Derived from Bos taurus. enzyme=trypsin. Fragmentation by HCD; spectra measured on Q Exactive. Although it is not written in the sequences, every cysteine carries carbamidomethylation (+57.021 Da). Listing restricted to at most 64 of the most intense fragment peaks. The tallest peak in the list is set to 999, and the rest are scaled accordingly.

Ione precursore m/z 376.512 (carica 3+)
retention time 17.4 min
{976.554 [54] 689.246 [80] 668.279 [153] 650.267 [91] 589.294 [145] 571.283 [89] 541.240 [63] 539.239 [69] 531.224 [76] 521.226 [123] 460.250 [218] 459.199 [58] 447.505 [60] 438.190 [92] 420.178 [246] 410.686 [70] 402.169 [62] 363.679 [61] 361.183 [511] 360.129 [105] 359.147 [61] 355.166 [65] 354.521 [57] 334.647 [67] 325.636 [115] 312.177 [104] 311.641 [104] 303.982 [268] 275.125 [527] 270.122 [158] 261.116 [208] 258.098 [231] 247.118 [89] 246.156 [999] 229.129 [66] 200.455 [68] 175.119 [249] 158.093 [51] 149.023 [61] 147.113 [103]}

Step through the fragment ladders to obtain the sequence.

The uncharged mass of the precursor at m/z 376.512 (3+) is 1126.514 Da.

Series: y; read from: C-terminus; start: water plus a proton (19.018):
y1 175.119: +156.101 = R
y2 246.156: +71.037 = A
y3 361.183: +115.027 = D
y4 460.250: +99.067 = V
y5 589.294: +129.044 = E
Last y ion to MH+: 538.23 = a gap, left open

Reading from the N-terminal end, the b series starts at a proton (1.007):
b2 275.125: +274.118 = tentatively H + H
b3 438.190: +163.065 = Y
b4 539.239: +101.049 = T
b5 668.279: +129.040 = E

From these steps alone: [gap 274.118]YTEVDAR.

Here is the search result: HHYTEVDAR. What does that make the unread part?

274.118 = HH (calculated 274.118)
Whole peptide: calculated 1126.516 Da, measured 1126.514.

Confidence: 0.99
Explained peaks:
175.119,y1
246.156,y2
361.183,y3
460.250,y4
589.294,y5
275.125,b2
438.190,b3
539.239,b4
270.122,b4++
668.279,b5
334.647,b5++
158.093,y1-NH3
229.129,y2-NH3
571.283,y5-H2O
420.178,b3-H2O
521.226,b4-H2O
261.116,b4-H2O++
650.267,b5-H2O
325.636,b5-H2O++